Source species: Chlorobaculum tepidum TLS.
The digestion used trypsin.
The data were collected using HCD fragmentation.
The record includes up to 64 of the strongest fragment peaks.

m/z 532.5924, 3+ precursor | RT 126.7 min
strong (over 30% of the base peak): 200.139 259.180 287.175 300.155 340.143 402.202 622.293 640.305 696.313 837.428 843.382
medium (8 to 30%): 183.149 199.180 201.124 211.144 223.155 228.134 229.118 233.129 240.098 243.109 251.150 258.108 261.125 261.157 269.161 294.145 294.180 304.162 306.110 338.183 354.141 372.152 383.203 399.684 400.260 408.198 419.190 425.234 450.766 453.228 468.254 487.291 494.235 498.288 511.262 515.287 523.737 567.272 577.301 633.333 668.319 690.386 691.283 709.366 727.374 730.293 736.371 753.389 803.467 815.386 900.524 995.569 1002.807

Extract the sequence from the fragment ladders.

The neutral mass calculated from the precursor m/z 532.5924 and charge 3+ is 1594.755 Da.

Here is the y series, read from the C-terminus and starting from water plus a proton (19.018):
y2 269.161: +250.143 = a gap consistent with H + L/I
y3 383.203: +114.042 = N
y4 511.262: +128.059 = Q
y5 640.305: +129.043 = E
y6 753.389: +113.084 = L/I
From the final y ion to the full peptide (MH+): 842.37 = a gap of unknown composition

b-ion series, N-terminus onward, starting at 1.007 (a proton):
b? 340.143: +339.136 = a gap of unknown composition
b? 453.228: +113.085 = L/I
b? 567.272: +114.044 = N
b? 696.313: +129.041 = E
b? 843.382: +147.069 = F

Sequence with mass gaps: {339.136}LNEFLEQN{250.143}. L is written for L/I.

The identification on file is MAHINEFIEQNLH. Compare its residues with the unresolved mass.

Gap 339.136 -> MAH (339.137)
Gap 250.143 -> LH (250.143)
The peptide's calculated mass is 1594.756 Da.

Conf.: 99%
Fragment annotation: 251.15 -> y2-H2O | 269.16 -> y2 | 340.14 -> b3 | 354.14 -> internal EQN-H2O | 372.15 -> internal EQN | 383.20 -> y3 | 425.23 -> a4 | 453.23 -> b4 | 494.24 -> y4-NH3 | 511.26 -> y4 | 567.27 -> b5 | 622.29 -> y5-H2O | 640.31 -> y5 | 668.32 -> a6 | 696.31 -> b6 | 753.39 -> y6 | 815.39 -> a7 | 843.38 -> b7